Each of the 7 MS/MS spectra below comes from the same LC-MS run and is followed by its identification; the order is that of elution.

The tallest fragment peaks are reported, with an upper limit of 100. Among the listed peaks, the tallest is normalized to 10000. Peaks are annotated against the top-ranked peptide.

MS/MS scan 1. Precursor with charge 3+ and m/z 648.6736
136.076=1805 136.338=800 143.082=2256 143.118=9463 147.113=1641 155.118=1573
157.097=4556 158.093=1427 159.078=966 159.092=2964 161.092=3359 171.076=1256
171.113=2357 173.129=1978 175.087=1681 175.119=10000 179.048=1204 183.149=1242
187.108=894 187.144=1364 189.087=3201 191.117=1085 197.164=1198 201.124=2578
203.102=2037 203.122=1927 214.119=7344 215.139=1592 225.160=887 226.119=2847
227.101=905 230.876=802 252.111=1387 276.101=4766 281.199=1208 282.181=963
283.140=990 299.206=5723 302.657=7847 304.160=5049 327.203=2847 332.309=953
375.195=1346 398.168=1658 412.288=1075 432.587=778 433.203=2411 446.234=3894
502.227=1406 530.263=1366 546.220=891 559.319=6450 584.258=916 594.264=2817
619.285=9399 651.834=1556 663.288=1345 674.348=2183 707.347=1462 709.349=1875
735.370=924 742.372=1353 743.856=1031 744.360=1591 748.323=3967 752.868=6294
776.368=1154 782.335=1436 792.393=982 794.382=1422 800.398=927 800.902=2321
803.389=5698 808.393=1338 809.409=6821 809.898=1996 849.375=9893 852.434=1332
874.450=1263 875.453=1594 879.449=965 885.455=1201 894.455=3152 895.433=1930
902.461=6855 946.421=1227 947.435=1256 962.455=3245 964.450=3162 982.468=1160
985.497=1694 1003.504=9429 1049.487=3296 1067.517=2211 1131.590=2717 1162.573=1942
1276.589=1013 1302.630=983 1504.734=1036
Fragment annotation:
- 175.119: y1 +R
- 304.160: y2 +E
- 375.195: y3 +A
- 446.234: y4 +A
- 559.319: y5 +I
- 674.348: y6 +D
- 803.389: y7 +E
- 902.461: y8 +V
- 1003.504: y9 +T
- 1131.590: y10 +K
- 651.834: y12^2 +GN
- 709.349: y13^2 +D
- 1504.734: y14 +S
- 752.868: y14^2
- 809.409: y15^2 +I
- 894.455: y17^2 +GI
- 157.097: b2 +GV
- 214.119: b3 +G
- 327.203: b4 +I
- 885.455: b18^2
- 158.093: y1-17
- 985.497: y9-18
- 743.856: y14-18^2
- 744.360: y14-17^2
- 800.398: y15-18^2
- 800.902: y15-17^2
- 299.206: a4
Possible sequences: {"GVGIISDGNKTVEDIAAER": "very strong"}
Likely interfering peptide: STLDNHNLSITEWEER [z=3] - b2 189.087, y3 433.203, y4 619.285, y5 748.323, y6 849.375, b8 895.433, y7 962.455, y8 1049.487, y9 1162.573

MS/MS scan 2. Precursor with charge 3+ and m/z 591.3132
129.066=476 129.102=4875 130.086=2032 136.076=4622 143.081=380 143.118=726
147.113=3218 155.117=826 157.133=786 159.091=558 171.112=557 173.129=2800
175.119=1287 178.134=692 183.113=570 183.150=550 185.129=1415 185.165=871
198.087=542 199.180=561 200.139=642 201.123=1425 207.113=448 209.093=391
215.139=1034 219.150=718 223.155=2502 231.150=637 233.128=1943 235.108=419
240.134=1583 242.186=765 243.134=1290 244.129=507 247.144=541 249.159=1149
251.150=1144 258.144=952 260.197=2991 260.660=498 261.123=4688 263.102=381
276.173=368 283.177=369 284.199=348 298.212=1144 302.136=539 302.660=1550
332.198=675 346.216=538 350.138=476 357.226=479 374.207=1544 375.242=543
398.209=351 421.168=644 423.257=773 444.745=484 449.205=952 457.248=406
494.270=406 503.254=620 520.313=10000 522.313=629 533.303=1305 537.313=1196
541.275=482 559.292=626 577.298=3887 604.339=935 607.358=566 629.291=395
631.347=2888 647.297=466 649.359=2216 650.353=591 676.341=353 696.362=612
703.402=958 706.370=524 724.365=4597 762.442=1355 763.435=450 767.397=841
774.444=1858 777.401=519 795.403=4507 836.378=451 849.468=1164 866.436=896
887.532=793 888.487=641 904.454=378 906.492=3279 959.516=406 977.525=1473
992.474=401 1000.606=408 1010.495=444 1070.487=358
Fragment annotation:
- 147.113: y1 +K
- 260.197: y2 +I
- 423.257: y3 +Y
- 520.313: y4 +P
- 260.660: y4^2
- 649.359: y5 +E
- 762.442: y6 +L
- 849.468: y7 +S
- 906.492: y8 +G
- 977.525: y9 +A
- 276.173: b2 +KF
- 375.242: b3 +V
- 577.298: b5 +SD
- 724.365: b6 +F
- 795.403: b7 +A
- 398.209: b7^2
- 866.436: b8 +A
- 1010.495: b10 +GS
- 129.102: y1-18
- 130.086: y1-17
- 242.186: y2-18
- 631.347: y5-18
- 888.487: y8-18
- 444.745: y8-18^2
- 959.516: y9-18
- 357.226: b3-18
- 559.292: b5-18
- 777.401: b7-18
- 992.474: b10-18
- 129.066: int(AG)
- 143.081: int(AA)
- 173.129: int(SL-28)
- 183.113: int(SL-18)
- 201.123: int(SL)
- 215.139: int(LE-28)
- 219.150: int(FV-28)
- 233.128: int(PY-28)
- 235.108: int(DF-28)
- 240.134: int(GSL-18)
- 243.134: int(LE)
- 247.144: int(FV)
- 258.144: int(GSL)
- 261.123: int(PY)
- 263.102: int(DF)
- 302.136: int(VSD)
- 374.207: int(PYI)
- 449.205: int(FVSD)
- 136.076: imm. Y
Possible sequences: {"KFVSDFAAGSLEPYIK": "very strong"}

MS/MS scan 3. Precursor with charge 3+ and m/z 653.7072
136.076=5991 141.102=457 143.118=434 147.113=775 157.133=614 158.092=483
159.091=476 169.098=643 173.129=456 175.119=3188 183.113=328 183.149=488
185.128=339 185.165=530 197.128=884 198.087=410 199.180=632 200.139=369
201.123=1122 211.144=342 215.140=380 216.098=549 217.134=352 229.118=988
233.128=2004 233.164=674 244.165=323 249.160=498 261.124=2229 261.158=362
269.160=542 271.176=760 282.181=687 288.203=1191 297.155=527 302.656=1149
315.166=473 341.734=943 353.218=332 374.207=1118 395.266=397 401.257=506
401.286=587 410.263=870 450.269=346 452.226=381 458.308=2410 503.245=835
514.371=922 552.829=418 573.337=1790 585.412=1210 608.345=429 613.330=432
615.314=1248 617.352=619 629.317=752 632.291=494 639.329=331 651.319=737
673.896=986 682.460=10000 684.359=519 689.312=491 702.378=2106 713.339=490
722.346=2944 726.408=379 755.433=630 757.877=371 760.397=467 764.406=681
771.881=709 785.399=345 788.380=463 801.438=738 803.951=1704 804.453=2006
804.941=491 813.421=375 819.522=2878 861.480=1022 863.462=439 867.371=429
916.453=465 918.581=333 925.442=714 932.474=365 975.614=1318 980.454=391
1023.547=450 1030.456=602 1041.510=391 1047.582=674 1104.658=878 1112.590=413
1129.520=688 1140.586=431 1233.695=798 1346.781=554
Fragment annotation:
- 175.119: y1 +R
- 288.203: y2 +I
- 401.286: y3 +I
- 514.371: y4 +I
- 585.412: y5 +A
- 682.460: y6 +P
- 341.734: y6^2
- 819.522: y7 +H
- 410.263: y7^2
- 918.581: y8 +V
- 975.614: y9 +G
- 1104.658: y10 +E
- 552.829: y10^2
- 1233.695: y11 +E
- 617.352: y11^2
- 1346.781: y12 +L
- 673.896: y12^2
- 755.433: y13^2 +Y
- 803.951: y14^2 +P
- 353.218: b3 +(-17.03)-QIK
- 450.269: b4 +P
- 613.330: b5 +Y
- 726.408: b6 +L
- 1041.510: b9 +EEG
- 1140.586: b10 +V
- 639.329: b11^2 +H
- 158.092: y1-17
- 271.176: y2-17
- 608.345: y11-18^2
- 197.128: a2
- 141.102: int(PA-28)
- 157.133: int(AI-28)
- 169.098: int(PA)
- 185.128: int(AI)
- 233.128: int(PY-28)
- 261.124: int(PY)
- 282.181: int(PAI)
- 374.207: int(PYL)
- 395.266: int(PAII)
- 632.291: int(PYLEE)
- 689.312: int(PYLEEG)
- 136.076: imm. Y
- 804.453: y14^2 isotope
Possible sequences: {"(-17.03)-QIKPYLEEGVHPAIIIR": "very strong"}

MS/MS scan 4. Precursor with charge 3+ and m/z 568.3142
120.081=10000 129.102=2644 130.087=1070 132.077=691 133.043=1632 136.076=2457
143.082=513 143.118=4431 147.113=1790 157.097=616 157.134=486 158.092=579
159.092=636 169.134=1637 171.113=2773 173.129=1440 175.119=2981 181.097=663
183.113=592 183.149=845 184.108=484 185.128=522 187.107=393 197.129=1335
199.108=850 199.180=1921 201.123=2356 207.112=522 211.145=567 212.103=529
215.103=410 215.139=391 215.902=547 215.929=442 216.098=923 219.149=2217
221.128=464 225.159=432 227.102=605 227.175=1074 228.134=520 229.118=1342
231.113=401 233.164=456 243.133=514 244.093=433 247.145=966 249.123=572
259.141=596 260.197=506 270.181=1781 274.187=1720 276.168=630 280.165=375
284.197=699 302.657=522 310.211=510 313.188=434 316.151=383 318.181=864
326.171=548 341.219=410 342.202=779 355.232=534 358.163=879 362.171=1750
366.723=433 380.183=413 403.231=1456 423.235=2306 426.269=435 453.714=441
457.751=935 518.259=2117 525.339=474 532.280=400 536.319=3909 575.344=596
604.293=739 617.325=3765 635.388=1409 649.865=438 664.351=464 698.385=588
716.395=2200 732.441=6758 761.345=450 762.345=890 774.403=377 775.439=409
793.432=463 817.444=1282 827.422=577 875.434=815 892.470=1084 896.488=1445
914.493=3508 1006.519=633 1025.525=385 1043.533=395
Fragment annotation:
- 175.119: y1 +R
- 276.168: y2 +T
- 423.235: y3 +F
- 536.319: y4 +I
- 635.388: y5 +V
- 732.441: y6 +P
- 366.723: y6^2
- 892.470: y7 +C(+57.02)
- 1006.519: y8 +N
- 157.097: b2 +VG
- 270.181: b3 +L
- 525.339: b6 +LAA
- 158.092: y1-17
- 259.141: y2-17
- 793.432: y15-18^2
- 129.102: a2
- 284.197: int(GLL)
- 310.211: int(PVI)
- 355.232: int(GLLA)
- 120.081: imm. F
- 133.043: imm. C(cam)
Possible sequences: {"VGLLAAATNC(+57.02)PVIFTR": "very strong"}

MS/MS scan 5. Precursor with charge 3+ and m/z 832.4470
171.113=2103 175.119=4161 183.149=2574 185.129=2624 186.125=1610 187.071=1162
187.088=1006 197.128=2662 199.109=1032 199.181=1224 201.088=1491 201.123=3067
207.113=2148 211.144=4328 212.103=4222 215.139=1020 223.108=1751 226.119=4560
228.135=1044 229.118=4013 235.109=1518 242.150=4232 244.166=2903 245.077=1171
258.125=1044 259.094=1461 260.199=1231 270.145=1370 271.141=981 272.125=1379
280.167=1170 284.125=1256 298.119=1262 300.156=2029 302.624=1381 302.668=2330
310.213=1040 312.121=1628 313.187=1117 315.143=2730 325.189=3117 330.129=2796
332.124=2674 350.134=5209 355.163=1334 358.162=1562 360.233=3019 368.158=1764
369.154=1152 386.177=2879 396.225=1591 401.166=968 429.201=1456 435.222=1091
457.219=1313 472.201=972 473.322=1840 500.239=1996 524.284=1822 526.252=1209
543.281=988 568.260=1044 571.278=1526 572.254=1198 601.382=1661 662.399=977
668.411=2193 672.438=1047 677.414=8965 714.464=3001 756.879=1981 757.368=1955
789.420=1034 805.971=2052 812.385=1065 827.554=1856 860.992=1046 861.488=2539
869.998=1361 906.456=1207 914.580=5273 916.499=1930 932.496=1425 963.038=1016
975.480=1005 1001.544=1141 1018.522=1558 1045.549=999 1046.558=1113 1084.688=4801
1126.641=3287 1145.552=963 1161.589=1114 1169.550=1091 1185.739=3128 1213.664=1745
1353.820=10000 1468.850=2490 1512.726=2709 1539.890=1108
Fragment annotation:
- 175.119: y1 +R
- 360.233: y3 +GK
- 473.322: y4 +I
- 601.382: y5 +Q
- 714.464: y6 +L
- 827.554: y7 +I
- 914.580: y8 +S
- 1084.688: y10 +GL
- 1185.739: y11 +T
- 1353.820: y13 +PA
- 677.414: y13^2
- 1468.850: y14 +D
- 1539.890: y15 +A
- 805.971: y16^2 +A
- 869.998: y17^2 +Q
- 963.038: y18^2 +W
- 242.150: b3 +AAV
- 500.239: b5 +EE
- 571.278: b6 +A
- 668.411: y13-18^2
- 860.992: y17-18^2
- 861.488: y17-17^2
- 543.281: a6
- 270.145: int(PAT)
- 271.141: int(QAA)
- 284.125: int(ADP)
- 300.156: int(AVE)
- 312.121: int(EEA-18)
- 330.129: int(EEA)
- 355.163: int(AADP)
- 358.162: int(VEE)
- 429.201: int(AVEE)
- 457.219: int(AWQA)
Possible sequences: {"AAVEEAWQAADPATGLSILQIGKR": "very strong"}

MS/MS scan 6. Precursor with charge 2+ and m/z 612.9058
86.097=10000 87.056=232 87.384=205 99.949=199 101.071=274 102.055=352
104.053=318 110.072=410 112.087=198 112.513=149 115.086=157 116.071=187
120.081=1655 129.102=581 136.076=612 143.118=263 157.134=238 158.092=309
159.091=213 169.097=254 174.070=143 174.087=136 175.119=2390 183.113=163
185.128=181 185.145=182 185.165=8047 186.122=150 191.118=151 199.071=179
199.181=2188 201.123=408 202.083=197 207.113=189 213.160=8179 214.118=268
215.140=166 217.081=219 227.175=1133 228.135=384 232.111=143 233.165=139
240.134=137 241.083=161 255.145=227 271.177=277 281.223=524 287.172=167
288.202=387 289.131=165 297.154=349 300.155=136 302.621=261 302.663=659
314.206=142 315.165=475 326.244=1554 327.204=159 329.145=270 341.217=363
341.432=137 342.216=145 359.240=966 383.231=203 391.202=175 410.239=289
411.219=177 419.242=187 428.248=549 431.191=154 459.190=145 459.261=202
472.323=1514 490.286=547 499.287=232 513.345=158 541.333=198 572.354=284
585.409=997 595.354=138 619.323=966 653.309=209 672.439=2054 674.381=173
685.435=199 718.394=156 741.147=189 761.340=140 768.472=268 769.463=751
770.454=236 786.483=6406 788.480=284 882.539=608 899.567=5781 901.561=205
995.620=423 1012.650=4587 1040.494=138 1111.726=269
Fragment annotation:
- 175.119: y1 +R
- 288.202: y2 +L
- 359.240: y3 +A
- 472.323: y4 +I
- 585.409: y5 +L
- 672.439: y6 +S
- 786.483: y7 +N
- 899.567: y8 +L
- 1012.650: y9 +I
- 1111.726: y10 +V
- 213.160: b2 +LV
- 326.244: b3 +I
- 158.092: y1-17
- 271.177: y2-17
- 342.216: y3-17
- 768.472: y7-18
- 769.463: y7-17
- 882.539: y8-17
- 995.620: y9-17
- 185.165: a2
- 157.134: int(IA-28)
- 174.087: int(NS-28)
- 183.113: int(SL-18)
- 185.128: int(IA)
- 199.181: int(IL-28)
- 201.123: int(SL)
- 202.083: int(NS)
- 227.175: int(IL)
- 228.135: int(LN)
- 297.154: int(LNS-18)
- 314.206: int(SLI)
- 315.165: int(LNS)
- 341.217: int(ILN)
- 428.248: int(ILNS)
- 86.097: imm. L/I
- 87.056: imm. N
- 112.087: imm. R-17
Possible sequences: {"LVILNSLIALR": "very strong"}

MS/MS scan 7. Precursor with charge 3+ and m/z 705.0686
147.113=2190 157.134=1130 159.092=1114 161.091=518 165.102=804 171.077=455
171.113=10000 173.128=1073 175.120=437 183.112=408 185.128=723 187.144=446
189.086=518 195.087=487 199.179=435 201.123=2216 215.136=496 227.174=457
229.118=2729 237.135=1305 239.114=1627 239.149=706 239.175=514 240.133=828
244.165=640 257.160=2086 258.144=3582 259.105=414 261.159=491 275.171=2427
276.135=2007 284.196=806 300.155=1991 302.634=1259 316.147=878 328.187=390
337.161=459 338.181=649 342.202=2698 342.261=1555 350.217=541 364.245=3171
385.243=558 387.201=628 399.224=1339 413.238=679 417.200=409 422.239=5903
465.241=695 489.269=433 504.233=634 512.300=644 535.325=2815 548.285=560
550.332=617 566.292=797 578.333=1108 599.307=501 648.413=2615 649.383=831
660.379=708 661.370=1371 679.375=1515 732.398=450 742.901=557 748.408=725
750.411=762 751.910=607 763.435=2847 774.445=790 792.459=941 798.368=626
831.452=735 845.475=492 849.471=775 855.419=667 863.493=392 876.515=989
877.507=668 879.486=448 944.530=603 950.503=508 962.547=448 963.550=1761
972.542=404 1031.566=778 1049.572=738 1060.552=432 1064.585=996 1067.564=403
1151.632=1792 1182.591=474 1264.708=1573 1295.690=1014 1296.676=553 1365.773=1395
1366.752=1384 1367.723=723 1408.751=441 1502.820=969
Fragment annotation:
- 147.113: y1 +K
- 275.171: y2 +Q
- 422.239: y3 +F
- 535.325: y4 +L
- 648.413: y5 +L
- 763.435: y6 +D
- 876.515: y7 +L
- 963.550: y8 +S
- 1064.585: y9 +T
- 1151.632: y10 +S
- 1264.708: y11 +L
- 1365.773: y12 +T
- 1502.820: y13 +H
- 751.910: y13^2
- 171.113: b2 +VA
- 284.196: b3 +L
- 399.224: b4 +D
- 512.300: b5 +I
- 849.471: b8 +VHT
- 257.160: y2-18
- 258.144: y2-17
- 742.901: y13-18^2
- 157.134: int(AL-28)
- 161.091: int(ST-28)
- 171.077: int(ST-18)
- 173.128: int(LS-28)
- 183.112: int(LS-18)
- 185.128: int(AL)
- 187.144: int(TL-28)
- 189.086: int(ST)
- 199.179: int(LL-28)
- 201.123: int(LS)
- 215.136: int(TL)
- 227.174: int(LL)
- 229.118: int(LD)
- 237.135: int(VH)
- 239.114: int(HT)
- 261.159: int(LF)
- 276.135: int(FQ)
- 300.155: int(ALD)
- 328.187: int(DIV)
- 338.181: int(VHT)
- 342.202: int(LDI)
- 350.217: int(IVH)
- 413.238: int(ALDI)
- 417.200: int(TSLD)
- 465.241: int(DIVH)
- 489.269: int(DLLF)
Possible sequences: {"VALDIVHTLSTSLDLLFQK": "very strong"}

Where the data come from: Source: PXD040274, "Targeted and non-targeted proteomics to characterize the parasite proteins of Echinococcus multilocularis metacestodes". The material is from Echinococcus multilocularis. Experimental condition: material: metacestode vesicle tissue; method: nanoLC C18, Q Exactive, data-dependent label-free. Proteins were digested with trypsin. Spectra were acquired by HCD fragmentation.